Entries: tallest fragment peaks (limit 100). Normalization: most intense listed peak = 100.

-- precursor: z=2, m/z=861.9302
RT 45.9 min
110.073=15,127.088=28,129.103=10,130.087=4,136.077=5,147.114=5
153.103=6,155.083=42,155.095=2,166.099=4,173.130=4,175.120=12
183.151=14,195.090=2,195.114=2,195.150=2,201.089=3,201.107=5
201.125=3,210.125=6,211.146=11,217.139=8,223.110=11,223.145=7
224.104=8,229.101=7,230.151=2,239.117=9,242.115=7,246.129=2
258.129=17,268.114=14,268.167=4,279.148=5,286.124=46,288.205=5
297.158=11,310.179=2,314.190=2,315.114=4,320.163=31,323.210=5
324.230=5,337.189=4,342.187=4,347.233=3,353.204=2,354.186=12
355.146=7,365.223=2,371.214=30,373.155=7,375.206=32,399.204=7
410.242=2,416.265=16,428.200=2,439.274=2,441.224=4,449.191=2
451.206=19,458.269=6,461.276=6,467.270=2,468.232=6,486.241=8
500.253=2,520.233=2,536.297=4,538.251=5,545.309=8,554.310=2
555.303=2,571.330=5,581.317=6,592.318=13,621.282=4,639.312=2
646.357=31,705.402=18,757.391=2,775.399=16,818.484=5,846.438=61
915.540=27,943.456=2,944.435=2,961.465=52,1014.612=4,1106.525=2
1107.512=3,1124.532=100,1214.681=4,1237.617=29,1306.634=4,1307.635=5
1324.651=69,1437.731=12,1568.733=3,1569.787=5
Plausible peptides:
- GPMISIYDAETEQLR	99%
Molecular formula: C74H119N19O26S; Monoisotopic mass: 1721.8294 Da; Mass error: +9.5 ppm; Source protein: Protein N-terminal asparagine amidohydrolase (NTAN1, Q96AB6); Residues: 212-226; Organism: Homo sapiens; Precursor neutral mass: 1721.846 Da
Explained peaks: 1124.532 = y9, 1324.651 = y11, 846.438 = y7, 961.465 = y8, 286.124 = b3, 155.083 = b2, 646.357 = y5, 371.214 = a4, 1237.617 = y10, 127.088 = a2, 258.129 = a3, 775.399 = y6, 416.265 = y3, 268.114 = b3-H2O, 1437.731 = y12, 175.120 = y1, 486.241 = b5, 545.309 = y4, 399.204 = b4, 229.101 = internal PM, 468.232 = b5-H2O, 581.317 = b6-H2O, 201.107 = internal PM-CO, 288.205 = y2, 136.077 = immonium Y, 1307.635 = y11-H2O iso1, 1306.634 = y11-H2O, 342.187 = internal PMI, 173.130 = internal IS-CO, 1107.512 = y9-NH3, 201.089 = internal AE, 201.125 = internal IS, 1106.525 = y9-H2O, 943.456 = y8-H2O, 757.391 = y6-H2O, 944.435 = y8-NH3

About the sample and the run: The biological material was derived from Homo sapiens. The fragmentation method was HCD.